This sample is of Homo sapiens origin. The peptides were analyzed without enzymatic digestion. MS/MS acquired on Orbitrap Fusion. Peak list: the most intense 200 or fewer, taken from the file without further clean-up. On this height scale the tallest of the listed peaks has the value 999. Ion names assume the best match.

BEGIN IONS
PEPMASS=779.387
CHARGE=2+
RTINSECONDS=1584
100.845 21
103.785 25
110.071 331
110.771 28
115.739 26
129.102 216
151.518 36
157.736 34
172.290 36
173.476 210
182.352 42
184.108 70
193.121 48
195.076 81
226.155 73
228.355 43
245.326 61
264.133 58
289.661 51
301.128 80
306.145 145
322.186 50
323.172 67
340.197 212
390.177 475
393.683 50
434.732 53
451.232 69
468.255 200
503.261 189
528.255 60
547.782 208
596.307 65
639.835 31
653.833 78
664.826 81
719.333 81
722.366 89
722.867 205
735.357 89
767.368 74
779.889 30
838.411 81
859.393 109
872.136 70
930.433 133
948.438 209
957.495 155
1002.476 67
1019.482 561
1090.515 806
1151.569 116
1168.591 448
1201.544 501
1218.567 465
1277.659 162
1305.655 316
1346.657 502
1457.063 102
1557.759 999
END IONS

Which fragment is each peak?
[(1557.759, "parent"), (1090.515, "y10"), (1019.482, "y9"), (1346.657, "y12"), (1201.544, "y11-17"), (390.177, "y3"), (1218.567, "y11"), (1168.591, "b11"), (110.071, "immonium H"), (1305.655, "b12"), (340.197, "b3"), (948.438, "y8"), (468.255, "b4"), (503.261, "y4"), (1277.659, "a12"), (930.433, "y8-18"), (1151.569, "b11-17"), (722.366, "y13^2"), (664.826, "y12-18^2"), (719.333, "y6"), (195.076, "b2-17"), (301.128, "int. HY"), (226.155, "int. PK"), (184.108, "a2"), (451.232, "b4-17"), (323.172, "b3-17"), (528.255, "b10^2"), (322.186, "b3-18")]

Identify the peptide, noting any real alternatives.
NPKQAATQSELHYA - 0.99

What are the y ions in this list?
y3, y4, y6, y8, y9, y10, y11, y12 and y13.

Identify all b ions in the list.
b3, b4, b10, b11 and b12.

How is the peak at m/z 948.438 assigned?
The ion at m/z 948.438 is y8, corresponding to the last 8 residues (TQSELHYA), charge 1+.

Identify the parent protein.
CMRF35-like molecule 8 (CD300A, Q9UGN4), residues 219 to 232.